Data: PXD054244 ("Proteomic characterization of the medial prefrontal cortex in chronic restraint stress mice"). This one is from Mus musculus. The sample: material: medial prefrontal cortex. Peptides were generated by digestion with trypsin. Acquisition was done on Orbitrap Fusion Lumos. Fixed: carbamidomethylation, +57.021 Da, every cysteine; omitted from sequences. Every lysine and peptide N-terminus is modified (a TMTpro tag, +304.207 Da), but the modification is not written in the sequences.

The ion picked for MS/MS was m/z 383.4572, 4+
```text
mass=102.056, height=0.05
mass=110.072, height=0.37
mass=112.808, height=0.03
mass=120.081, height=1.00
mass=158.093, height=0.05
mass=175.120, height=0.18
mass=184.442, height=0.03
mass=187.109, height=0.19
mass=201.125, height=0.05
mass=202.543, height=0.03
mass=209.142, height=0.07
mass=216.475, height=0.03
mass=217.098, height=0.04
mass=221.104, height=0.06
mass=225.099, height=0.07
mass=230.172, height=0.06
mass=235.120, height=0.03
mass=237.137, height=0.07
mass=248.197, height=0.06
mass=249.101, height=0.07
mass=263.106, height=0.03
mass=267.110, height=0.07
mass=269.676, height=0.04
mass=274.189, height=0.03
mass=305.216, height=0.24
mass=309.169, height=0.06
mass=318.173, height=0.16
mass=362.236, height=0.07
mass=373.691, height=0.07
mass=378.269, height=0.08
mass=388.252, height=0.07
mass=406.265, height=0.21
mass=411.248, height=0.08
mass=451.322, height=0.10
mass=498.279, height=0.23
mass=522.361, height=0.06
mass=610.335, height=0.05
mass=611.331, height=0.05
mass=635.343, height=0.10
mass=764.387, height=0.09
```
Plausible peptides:
1. TFDVEHSHVR - secure
PTMs: only the fixed ones | Elemental formula: C61[13C]7H104N18[15N]2O20 | Matched intensity: 76% | Cleavages seen: 7 of 9 | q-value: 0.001 | Organism: Mus musculus | Order not shown by the fragments: F2-V4
Fragment annotation:
102.056: immonium E
110.072: immonium H
120.081: immonium F
158.093: y1-17
175.120: y1
209.142: int HV-28
225.099: int HS
237.137: int HV
249.101: int EH-18
263.106: int FD
267.110: int EH
274.189: y2
305.216: intact tag
309.169: y5-18^2+
318.173: y5^2+
373.691: y6-18^2+
378.269: a1
406.265: b1
411.248: y3
498.279: y4
635.343: y5
764.387: y6